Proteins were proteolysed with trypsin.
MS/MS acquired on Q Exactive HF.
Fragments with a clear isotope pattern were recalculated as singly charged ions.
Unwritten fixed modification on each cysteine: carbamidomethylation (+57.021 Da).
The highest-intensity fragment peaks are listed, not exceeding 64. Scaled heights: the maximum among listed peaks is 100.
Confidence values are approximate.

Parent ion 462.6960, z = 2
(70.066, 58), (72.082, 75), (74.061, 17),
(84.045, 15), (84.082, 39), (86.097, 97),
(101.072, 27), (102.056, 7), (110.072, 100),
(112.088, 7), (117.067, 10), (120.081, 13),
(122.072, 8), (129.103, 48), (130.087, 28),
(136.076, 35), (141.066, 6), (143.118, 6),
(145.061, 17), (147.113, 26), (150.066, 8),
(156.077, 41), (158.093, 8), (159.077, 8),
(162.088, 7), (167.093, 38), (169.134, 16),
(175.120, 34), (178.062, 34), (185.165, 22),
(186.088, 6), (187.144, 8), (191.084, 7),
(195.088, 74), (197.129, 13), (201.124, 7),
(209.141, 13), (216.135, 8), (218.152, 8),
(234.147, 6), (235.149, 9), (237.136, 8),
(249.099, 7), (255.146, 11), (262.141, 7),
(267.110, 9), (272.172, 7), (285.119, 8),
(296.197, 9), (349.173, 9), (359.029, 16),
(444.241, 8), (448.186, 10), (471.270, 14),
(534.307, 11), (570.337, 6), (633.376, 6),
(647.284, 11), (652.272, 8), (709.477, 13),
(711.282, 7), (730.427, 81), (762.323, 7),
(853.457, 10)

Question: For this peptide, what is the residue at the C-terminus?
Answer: The residue is histidine (H).

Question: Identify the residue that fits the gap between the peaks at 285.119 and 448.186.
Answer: The spacing comes out at 163.067. That corresponds to tyrosine (Y), residue mass 163.063.

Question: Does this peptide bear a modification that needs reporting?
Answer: No, none to report.

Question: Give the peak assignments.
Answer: y1+ +H at 156.077, y2+ +E at 285.119, y3+ +Y at 448.186, y5+ +GF at 652.272, b2+ +SG at 145.061, y2-H2O+ at 267.110, y6-H2O+ at 762.323, a2+ at 117.067, immonium E-H2O at 84.045, immonium Q at 101.072, immonium E at 102.056, immonium H at 110.072, immonium F at 120.081, immonium Y at 136.076

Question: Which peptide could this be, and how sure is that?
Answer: SGQGFYEH (95%)

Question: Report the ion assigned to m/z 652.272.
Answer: It is y5+ at m/z 652.272: the last 5 residues (GFYEH), charge 1+.

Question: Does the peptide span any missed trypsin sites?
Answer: Zero missed sites.

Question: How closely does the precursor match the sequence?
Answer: Against the calculated m/z of 462.6959, the error is +0.1 ppm.

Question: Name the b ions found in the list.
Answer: b2.